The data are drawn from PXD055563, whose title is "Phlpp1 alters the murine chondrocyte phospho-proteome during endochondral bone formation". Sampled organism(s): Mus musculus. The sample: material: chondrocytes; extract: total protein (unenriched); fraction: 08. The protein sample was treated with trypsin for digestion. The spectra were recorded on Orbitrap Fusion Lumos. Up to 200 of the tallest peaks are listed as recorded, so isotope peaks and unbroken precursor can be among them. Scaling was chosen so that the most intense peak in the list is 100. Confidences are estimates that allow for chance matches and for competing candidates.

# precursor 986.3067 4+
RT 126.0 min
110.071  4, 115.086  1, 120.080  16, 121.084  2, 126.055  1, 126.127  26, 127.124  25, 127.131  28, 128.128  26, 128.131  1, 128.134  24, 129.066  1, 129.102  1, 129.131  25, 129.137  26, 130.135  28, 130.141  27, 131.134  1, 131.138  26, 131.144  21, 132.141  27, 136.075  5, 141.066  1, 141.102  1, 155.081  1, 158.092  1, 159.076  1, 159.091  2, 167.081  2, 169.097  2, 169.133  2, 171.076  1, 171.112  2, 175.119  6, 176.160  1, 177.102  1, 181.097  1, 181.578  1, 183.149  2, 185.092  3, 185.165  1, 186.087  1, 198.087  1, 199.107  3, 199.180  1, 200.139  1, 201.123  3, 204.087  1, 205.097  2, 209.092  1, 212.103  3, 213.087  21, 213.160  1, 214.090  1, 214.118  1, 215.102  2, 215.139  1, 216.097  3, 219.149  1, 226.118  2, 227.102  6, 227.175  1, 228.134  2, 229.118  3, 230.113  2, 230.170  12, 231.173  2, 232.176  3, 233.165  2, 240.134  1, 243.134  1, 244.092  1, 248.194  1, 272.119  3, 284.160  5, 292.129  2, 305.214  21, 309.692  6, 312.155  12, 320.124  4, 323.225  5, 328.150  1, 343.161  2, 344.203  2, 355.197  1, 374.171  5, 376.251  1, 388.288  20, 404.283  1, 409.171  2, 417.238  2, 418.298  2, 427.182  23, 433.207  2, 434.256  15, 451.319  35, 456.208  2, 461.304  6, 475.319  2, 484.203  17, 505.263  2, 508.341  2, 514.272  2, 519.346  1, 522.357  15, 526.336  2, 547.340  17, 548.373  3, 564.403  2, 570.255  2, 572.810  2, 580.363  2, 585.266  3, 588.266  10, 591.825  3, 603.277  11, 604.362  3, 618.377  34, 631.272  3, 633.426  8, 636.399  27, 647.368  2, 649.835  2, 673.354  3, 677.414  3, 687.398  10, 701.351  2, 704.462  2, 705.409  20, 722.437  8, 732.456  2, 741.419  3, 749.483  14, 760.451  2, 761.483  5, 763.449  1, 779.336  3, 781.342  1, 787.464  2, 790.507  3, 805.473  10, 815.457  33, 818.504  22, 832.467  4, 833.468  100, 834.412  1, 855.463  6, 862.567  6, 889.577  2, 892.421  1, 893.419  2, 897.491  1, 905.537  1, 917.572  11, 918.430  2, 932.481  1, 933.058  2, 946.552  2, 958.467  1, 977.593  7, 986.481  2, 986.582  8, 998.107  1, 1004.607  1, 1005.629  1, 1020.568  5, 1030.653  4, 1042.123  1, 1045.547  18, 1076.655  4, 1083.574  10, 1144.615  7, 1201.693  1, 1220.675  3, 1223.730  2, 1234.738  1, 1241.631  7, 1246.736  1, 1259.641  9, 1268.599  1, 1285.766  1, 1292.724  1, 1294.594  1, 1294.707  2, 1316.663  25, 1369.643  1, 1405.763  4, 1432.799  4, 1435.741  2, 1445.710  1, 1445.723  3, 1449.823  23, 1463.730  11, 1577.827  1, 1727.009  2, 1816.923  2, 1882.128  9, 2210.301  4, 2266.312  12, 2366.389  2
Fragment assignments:
- 120.080: immonium F
- 121.084: immonium F iso1
- 126.127: reporter ion
- 127.124: reporter ion
- 127.131: reporter ion
- 128.128: reporter ion
- 128.131: reporter ion
- 128.134: reporter ion
- 129.066: internal GA
- 129.131: reporter ion
- 129.137: reporter ion
- 130.135: reporter ion
- 130.141: reporter ion
- 131.134: reporter ion
- 131.138: reporter ion
- 131.144: reporter ion
- 132.141: reporter ion
- 141.066: internal AS-H2O
- 158.092: internal NA-CO
- 159.076: internal AS
- 177.102: internal GF-CO
- 185.092: internal PD-CO
- 185.165: internal LV-CO
- 186.087: internal NA
- 198.087: internal SQ-H2O
- 199.107: internal PE-CO
- 199.180: internal II-CO
- 200.139: internal IN-CO
- 201.123: internal SL
- 205.097: internal GF
- 209.092: internal PE-H2O
- 213.087: internal PD
- 213.160: internal LV
- 214.090: internal PD iso1
- 214.118: internal VGG
- 215.102: internal DV
- 216.097: internal SQ
- 226.118: internal QP
- 227.102: internal PE
- 227.175: internal II
- 228.134: internal IN
- 229.118: internal DI
- 305.214: intact tag
- 312.155: internal PDV
- 320.124: internal DGF
- 374.171: internal PEF
- 427.182: internal PDVD
- 433.207: internal DGFL
- 434.256: b1
- 451.319: y1
- 484.203: internal PDVDG
- 519.346: a2
- 522.357: y2
- 547.340: b2
- 588.266: internal PEFVD
- 618.377: b3
- 631.272: internal PDVDGF
- 633.426: internal SLK(+304.21)
- 636.399: y3
- 677.414: a4
- 687.398: b4-H2O
- 701.351: internal PEFVDI
- 704.462: internal ASLK(+304.21)
- 705.409: b4
- 732.456: y4-NH3
- 749.483: y4
- 805.473: a5
- 815.457: b5-H2O
- 833.468: b5
- 862.567: y5
- 933.058: y11-NH3^2+
- 977.593: y6
- 998.107: y12^2+
- 1045.547: b7
- 1076.655: y7
- 1144.615: b8
- 1223.730: y8
- 1241.631: b9-H2O
- 1259.641: b9
- 1316.663: b10
- 1432.799: y10-NH3
- 1435.741: a11
- 1445.723: b11-H2O
- 1449.823: y10
- 1463.730: b11
- 1882.128: y11
- 2210.301: y15
- 2366.389: y17
Leading candidate: (+304.21)-ELASQPDVDGFLVGGASLK(+304.21)PEFVDIINAK(+304.21) (prob. 0.99)
Chemical formula: C161[13C]21H292N36[15N]6O53
Cleavages seen: 23 of 28
Protein match: Triosephosphate isomerase (Tpi1, P17751)
Taxon: Mus musculus
Precursor neutral mass: 3941.198 Da